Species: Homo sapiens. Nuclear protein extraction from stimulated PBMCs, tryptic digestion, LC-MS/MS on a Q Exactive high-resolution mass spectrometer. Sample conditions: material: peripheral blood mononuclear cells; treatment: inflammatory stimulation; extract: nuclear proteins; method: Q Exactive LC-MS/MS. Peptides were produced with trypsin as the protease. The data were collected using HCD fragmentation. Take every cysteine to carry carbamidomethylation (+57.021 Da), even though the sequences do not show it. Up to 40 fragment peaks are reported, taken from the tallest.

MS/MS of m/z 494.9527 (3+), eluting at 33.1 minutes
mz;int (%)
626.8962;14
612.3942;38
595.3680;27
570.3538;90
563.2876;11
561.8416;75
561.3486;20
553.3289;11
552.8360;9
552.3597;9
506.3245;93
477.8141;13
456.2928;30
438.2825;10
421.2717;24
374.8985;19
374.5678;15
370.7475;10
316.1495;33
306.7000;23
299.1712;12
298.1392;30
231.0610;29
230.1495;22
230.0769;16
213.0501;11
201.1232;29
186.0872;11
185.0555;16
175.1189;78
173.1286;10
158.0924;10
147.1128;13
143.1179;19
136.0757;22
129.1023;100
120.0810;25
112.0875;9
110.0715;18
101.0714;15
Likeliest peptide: DN[Deamidated]IQGITKPAIRR
ID confidence: 0.90
Also possible: DNIQGITKPAIRR via the M+1 peak (0.05)
Either deamidation, or the instrument picked a heavier isotope.
Mods: deamidation on N2
Elemental formula: C63H111N21O20
Theoretical neutral mass: 1481.8314 Da
Precursor mass error: +3.3 ppm
Matched intensity: 62%
Backbone bonds with an ion: 8 of 12
Taxon: Homo sapiens
Measured neutral mass: 1481.836 Da
Peak labels, assuming the first:
ion	m/z
y9++	506.3245
y10++	570.3538
y1+	175.1189
y10-NH3++	561.8416
y5+	612.3942
a3+	316.1495
b2+	231.0610
y5-NH3+	595.3680
y7++	421.2717
y5++	306.7000
internal-TK	230.1495
y10-H2O++	561.3486
immonium Q	101.0714
y11++	626.8962
y8++	477.8141
internal-IQG	299.1712
b2-H2O+	213.0501
internal-QG	186.0872
internal-PAIR	438.2825
y6++	370.7475
y1-NH3+	158.0924
immonium R-NH3	112.0875